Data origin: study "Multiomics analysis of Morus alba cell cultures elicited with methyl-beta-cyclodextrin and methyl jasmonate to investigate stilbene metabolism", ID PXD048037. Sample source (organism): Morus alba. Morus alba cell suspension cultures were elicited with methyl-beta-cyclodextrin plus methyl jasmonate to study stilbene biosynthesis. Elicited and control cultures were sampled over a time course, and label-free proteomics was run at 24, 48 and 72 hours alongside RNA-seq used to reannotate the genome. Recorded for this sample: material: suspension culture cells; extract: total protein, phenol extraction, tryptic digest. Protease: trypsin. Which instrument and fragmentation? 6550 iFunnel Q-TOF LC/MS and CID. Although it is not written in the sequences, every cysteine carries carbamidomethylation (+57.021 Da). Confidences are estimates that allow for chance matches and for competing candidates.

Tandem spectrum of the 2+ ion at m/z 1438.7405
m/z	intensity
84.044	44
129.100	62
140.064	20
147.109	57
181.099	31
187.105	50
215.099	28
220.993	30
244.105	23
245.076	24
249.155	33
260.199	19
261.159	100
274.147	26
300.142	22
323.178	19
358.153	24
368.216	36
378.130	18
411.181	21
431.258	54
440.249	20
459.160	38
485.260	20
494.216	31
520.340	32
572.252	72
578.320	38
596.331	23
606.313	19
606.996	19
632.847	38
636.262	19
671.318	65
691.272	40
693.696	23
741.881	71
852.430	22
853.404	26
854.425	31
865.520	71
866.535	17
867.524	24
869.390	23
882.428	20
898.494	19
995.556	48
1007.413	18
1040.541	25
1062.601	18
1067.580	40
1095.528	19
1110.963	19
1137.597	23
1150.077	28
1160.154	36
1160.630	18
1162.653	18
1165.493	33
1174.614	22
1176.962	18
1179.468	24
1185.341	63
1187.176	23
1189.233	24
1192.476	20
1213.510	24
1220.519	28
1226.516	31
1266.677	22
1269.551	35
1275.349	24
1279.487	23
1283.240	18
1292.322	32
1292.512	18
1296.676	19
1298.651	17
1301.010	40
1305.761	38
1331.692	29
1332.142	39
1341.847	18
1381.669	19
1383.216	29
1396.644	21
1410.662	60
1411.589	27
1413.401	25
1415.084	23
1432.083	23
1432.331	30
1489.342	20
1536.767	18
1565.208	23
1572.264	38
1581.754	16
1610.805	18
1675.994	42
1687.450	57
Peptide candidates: {"VDVDELKPVAAEWEVEAMPTFLFLK": 0.90}
Molecular formula: C135H206N28O39S
Precursor error: -1.8 ppm
Bonds covered: 11 of 24
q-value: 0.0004
Observed mass: 2875.466 Da
Residues whose order the peaks leave open: V1-D2, V3-L6, K7-V9, W13-E14, V15-E16, A17-M18, P19-F21, L22-F23
Marked peaks:
imm E-18	84.044
y1-18	129.100
y1	147.109
a2	187.105
b2	215.099
y2	260.199
b4-18	411.181
y4	520.340
b6	671.318
y7	865.520
b9	995.556
y9	1067.580
b11	1137.597
y23^2	1331.692
b14	1581.754
y13	1610.805